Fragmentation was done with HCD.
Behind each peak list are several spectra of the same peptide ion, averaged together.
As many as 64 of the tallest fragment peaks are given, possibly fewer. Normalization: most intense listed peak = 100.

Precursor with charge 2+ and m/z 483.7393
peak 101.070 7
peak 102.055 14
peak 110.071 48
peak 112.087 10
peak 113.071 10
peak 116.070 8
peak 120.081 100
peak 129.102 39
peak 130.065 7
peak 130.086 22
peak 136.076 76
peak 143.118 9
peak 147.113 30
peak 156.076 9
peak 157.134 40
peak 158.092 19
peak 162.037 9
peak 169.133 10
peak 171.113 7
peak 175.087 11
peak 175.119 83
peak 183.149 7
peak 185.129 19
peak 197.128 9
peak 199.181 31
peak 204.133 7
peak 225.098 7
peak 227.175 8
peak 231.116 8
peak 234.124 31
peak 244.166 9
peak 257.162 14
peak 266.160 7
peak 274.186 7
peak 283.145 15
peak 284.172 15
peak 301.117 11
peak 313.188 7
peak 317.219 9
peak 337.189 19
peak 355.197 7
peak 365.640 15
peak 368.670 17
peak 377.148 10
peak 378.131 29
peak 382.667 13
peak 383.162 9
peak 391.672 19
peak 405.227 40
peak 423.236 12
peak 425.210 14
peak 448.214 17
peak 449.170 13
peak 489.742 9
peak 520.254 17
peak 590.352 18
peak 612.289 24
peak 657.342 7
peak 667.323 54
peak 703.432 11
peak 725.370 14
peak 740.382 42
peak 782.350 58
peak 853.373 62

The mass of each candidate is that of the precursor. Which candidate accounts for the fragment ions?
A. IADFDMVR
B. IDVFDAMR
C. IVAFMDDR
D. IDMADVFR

Answer: A (IADFDMVR).

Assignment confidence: 0.99
Annotation: 112.087 -> imm. R-NH3; 120.081 -> imm. F; 157.134 -> a2; 158.092 -> y1-NH3; 175.119 -> y1; 185.129 -> b2; 231.116 -> MV internal; 257.162 -> y2-NH3; 274.186 -> y2; 378.131 -> DFD internal; 383.162 -> y6-NH3++; 405.227 -> y3; 449.170 -> ADFD internal; 520.254 -> y4; 667.323 -> y5; 782.350 -> y6